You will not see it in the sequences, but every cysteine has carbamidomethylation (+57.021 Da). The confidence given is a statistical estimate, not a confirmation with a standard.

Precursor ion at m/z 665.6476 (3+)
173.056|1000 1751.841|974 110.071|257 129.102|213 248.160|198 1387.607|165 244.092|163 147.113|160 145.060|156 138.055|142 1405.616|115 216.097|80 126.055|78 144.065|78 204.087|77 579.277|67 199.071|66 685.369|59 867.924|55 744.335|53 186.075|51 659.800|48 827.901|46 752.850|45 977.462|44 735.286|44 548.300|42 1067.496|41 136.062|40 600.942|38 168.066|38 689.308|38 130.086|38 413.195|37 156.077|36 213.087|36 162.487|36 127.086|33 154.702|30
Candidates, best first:
  DGAPSARPNSDNQHNSVTK: 90%
Mods: none; Precursor mass error: +0.4 ppm; Cleavages seen: 7 of 18; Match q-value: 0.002; Protein match: Neural-cadherin isoform X1 (LOC118273138, A0A9R0DSQ8); Order not shown by the fragments: D1-G2, S5-Q13, N15-V17
Peak annotations: y_1 (147.113); y_2 (248.160); y_5 (548.300); y_6 (685.369); y_15^2 (827.901); y_16 (1751.841); b_2 (173.056); b_3 (244.092); y_1-H2O (129.102); y_1-NH3 (130.086); a_2 (145.060); a_3 (216.097); Imm-H (110.071)

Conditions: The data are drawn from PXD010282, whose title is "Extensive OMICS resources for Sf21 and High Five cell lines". Species in the dataset: Spodoptera frugiperda and Trichoplusia ni. Conditions of this sample: strain: Sf21; material: cells; extract: tryptic peptides, high pH reversed-phase prefractionated; method: MaxQuant Andromeda peak list, HCD FTMS. Digestion was done with trypsin. These are deconvoluted peaks, so an ion of higher charge, the precursor included, can appear at its 1+ m/z.